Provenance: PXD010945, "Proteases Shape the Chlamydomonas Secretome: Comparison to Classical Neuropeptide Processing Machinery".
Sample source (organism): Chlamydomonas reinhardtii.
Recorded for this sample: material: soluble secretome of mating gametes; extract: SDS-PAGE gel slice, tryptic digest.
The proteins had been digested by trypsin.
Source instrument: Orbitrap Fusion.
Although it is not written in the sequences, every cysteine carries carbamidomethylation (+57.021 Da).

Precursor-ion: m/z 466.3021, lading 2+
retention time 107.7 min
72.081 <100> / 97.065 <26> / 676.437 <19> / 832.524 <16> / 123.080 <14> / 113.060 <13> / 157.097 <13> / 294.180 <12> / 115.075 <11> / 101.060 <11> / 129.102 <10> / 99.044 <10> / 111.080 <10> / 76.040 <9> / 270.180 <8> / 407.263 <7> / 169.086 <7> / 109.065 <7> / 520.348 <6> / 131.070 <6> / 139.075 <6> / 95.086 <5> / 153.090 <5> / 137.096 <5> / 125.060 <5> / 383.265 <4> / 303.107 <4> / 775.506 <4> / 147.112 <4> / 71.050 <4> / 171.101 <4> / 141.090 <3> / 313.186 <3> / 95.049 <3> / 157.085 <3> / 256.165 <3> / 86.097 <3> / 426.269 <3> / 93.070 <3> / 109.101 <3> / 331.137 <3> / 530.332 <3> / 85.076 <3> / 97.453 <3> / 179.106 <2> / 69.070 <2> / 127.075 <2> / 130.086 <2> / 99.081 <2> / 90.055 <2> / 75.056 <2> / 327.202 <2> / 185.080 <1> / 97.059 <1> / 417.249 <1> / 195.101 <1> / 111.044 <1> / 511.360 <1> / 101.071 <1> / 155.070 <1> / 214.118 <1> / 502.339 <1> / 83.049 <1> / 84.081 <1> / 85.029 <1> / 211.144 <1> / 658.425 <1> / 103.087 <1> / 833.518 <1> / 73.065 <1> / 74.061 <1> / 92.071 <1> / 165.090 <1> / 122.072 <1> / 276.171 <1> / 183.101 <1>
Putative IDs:
* VGVGVLLFK [0.99]
Chemical formula: C46H78N10O10
Monoisotopic mass: 930.5902 Da
Error: -0.6 ppm
Cleavages seen: 8 of 8
Protein: Nudix hydrolase domain-containing protein (CHLRE_03g184400v5, A0A2K3DY01)
Measured neutral mass: 930.590 Da
Order not shown by the fragments: none
Fragment matches:
ion	m/z
y1	147.112
y2	294.180
y3	407.263
y4	520.348
y6	676.437
y7	775.506
y8	832.524
b2	157.097
b3	256.165
b4	313.186
y1-NH3	130.086
y2-H2O	276.171
y4-H2O	502.339
a2	129.102
int. GVG	214.118
int. GVL	270.180
int. GVLL	383.265
imm(V)	72.081
imm(K-NH3)	84.081
imm(L/I)	86.097